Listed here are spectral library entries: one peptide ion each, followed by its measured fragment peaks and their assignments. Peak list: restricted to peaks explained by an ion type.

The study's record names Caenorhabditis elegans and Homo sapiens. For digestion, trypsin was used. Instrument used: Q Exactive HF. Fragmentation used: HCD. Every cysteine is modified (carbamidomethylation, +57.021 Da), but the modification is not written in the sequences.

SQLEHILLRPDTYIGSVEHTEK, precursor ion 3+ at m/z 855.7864
[
216.098/100 = b2
929.493/36 = y16²⁺
1054.564/32 = y18²⁺
986.034/28 = y17²⁺
514.264/25 = y4
377.203/24 = y3
595.279/21 = b5
329.182/21 = b3
1119.081/20 = y19²⁺
886.432/17 = y8
1175.635/16 = y20²⁺
643.313/16 = y5
708.359/15 = b6
651.866/14 = b11²⁺
1026.548/14 = b18²⁺
1263.627/14 = y11
821.453/14 = b7
567.289/13 = a5
872.947/13 = y15²⁺
849.780/13 = precursor-H2O³⁺
816.414/12 = y14²⁺
784.420/12 = b13²⁺ 13C
267.109/12 = internal EH
1046.050/11 = y18-NH3²⁺
380.193/11 = internal LEH
258.145/11 = y2-H2O
199.072/10 = b2-NH3
545.826/9 = b9²⁺
496.250/9 = y4-H2O
1045.571/8 = y18-H2O²⁺
239.114/8 = internal HT
783.916/8 = b13²⁺
903.979/8 = b16-NH3²⁺
1475.716/8 = y13
1110.076/8 = y19-H2O²⁺
276.156/8 = y2
458.225/8 = b4
999.518/7 = y9
981.515/7 = y9-H2O
920.484/7 = y16-H2O²⁺
903.496/7 = b16-H2O²⁺
]
Confidence in the match: almost certain

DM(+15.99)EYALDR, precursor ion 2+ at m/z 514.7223
[
86.097/100 = imm. L/I
175.119/44 = y1
136.076/19 = imm. Y
637.333/19 = y5
474.269/19 = y4
766.374/18 = y6
199.071/15 = b2-CH4SO
263.070/12 = b2
102.055/11 = imm. E
84.045/10 = imm. E-H2O
112.087/7 = imm. R-NH3
158.092/7 = y1-NH3
]
Confidence in the match: almost certain

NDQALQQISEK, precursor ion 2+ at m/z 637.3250
[
363.188/100 = y3
101.071/95 = imm. Q
358.135/84 = b3
916.513/74 = y8
230.077/73 = b2
147.113/72 = y1
845.474/65 = y7
732.391/53 = y6
476.272/50 = y4
429.173/47 = b4
88.040/45 = imm. D
129.102/42 = y1-H2O
604.332/41 = y5
715.365/40 = y6-NH3
202.082/39 = a2
341.109/31 = b3-NH3
130.087/30 = y1-NH3
370.208/30 = internal LQQ
244.093/28 = internal DQ
513.783/26 = y9-H2O²⁺
157.134/25 = internal AL-CO
276.155/24 = y2
242.150/24 = internal LQ
258.146/22 = y2-H2O
441.249/22 = internal QALQ
257.125/22 = internal QQ
412.146/22 = b4-NH3
587.304/21 = y5-NH3
315.130/19 = internal DQA
340.123/17 = b3-H2O
714.385/16 = y6-H2O
1027.546/16 = y9-NH3
313.188/15 = internal QAL
185.129/14 = internal AL
212.067/14 = b2-H2O
586.317/13 = y5-H2O
200.104/12 = internal QA
1044.560/11 = y9
102.056/11 = imm. E
172.108/10 = internal QA-CO
]
Confidence in the match: almost certain

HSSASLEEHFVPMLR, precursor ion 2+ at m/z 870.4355
[
225.098/100 = b2
516.300/84 = y4
175.120/74 = y1
120.081/63 = imm. F
861.425/48 = precursor-H2O²⁺
1515.751/42 = y13
899.496/41 = y7
1602.774/33 = y14
1157.563/32 = y9
1028.528/31 = y8
201.123/26 = internal SL
762.431/26 = y6
801.903/24 = y14²⁺
1357.683/22 = y11
1270.650/21 = y10
1125.499/20 = b10
197.103/20 = a2
615.369/19 = y5
841.372/18 = b8
215.139/16 = internal LE-CO
158.093/16 = y1-NH3
1428.724/16 = y12
583.287/14 = b6
243.136/14 = internal LE
758.397/13 = y13²⁺
267.109/13 = internal EH
]
Confidence in the match: almost certain

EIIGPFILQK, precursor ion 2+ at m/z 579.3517
[
86.097/100 = imm. L/I
215.139/39 = a2
120.081/24 = imm. F
147.113/15 = y1
199.181/11 = internal II-CO
129.102/11 = y1-H2O
243.134/11 = b2
802.485/10 = y7
130.087/8 = y1-NH3
373.235/7 = y6²⁺
84.081/7 = imm. K-NH3
101.071/7 = imm. Q
102.056/7 = a1
388.255/6 = y3
143.118/6 = internal IG-CO
227.176/6 = internal II
225.123/5 = b2-H2O
84.045/5 = imm. E-H2O
415.235/5 = internal IGPF
245.129/5 = internal PF
915.556/5 = y8
275.171/5 = y2
217.136/4 = internal PF-CO
302.149/4 = internal GPF
258.145/3 = y2-NH3
242.151/3 = internal LQ
171.113/3 = internal IG
745.464/3 = y6
]
Confidence in the match: almost certain